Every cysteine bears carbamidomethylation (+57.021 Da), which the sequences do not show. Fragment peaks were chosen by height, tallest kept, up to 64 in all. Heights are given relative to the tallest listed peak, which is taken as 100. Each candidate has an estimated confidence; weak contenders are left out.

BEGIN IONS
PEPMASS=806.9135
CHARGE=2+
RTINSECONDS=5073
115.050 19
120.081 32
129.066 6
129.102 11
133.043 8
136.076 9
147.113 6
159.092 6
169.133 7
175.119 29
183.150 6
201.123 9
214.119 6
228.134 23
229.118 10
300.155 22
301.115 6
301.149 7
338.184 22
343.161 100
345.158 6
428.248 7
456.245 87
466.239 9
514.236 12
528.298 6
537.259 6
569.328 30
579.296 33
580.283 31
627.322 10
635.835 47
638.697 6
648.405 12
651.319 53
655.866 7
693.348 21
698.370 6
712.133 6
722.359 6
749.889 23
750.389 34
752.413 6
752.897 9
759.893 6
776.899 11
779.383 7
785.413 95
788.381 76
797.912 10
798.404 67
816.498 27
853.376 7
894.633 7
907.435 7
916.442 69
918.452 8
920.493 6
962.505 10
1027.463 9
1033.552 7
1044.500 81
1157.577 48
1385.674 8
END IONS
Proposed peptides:
#1 (+43.01)-ALDLLQQHANQYR [0.99]
Mods: carbamylation on the N-terminus
Molecular formula: C69H109N23O22
Calculated mass: 1611.8118 Da
Error: +0.4 ppm
Matched intensity: 72%
Protein: Zinc finger protein 608 (ZNF608, Q9ULD9)
Position in protein: 1415-1427
Precursor neutral mass: 1611.812 Da
Order not shown by the fragments: none
Assigned peaks:
m/z 343.161: b3
m/z 456.245: b4
m/z 1044.500: y8
m/z 788.381: y6
m/z 916.442: y7
m/z 798.404: precursor-NH3^2
m/z 651.319: y5
m/z 1157.577: y9
m/z 635.835: y10^2
m/z 750.389: y12^2 isotope
m/z 579.296: y9^2
m/z 580.283: y4
m/z 569.328: b5
m/z 175.119: y1
m/z 749.889: y12^2
m/z 228.134: b2
m/z 338.184: y2
m/z 693.348: y11^2
m/z 115.050: b1
m/z 514.236: y8-NH3^2
m/z 797.912: precursor-H2O^2
m/z 627.322: y10-NH3^2
m/z 229.118: int LD
m/z 962.505: b8
m/z 136.076: imm Y
m/z 1027.463: y8-NH3
m/z 466.239: y3
m/z 201.123: int LD-CO
m/z 1385.674: y11
m/z 1033.552: b9
m/z 428.248: a4

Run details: The biological material was derived from Homo sapiens. Sample conditions: strain: U2OS; treatment: untreated; time: 0 h; extract: His10-SUMO-2 conjugate purification (denaturing). Protein cleavage by trypsin. The data were collected using HCD fragmentation.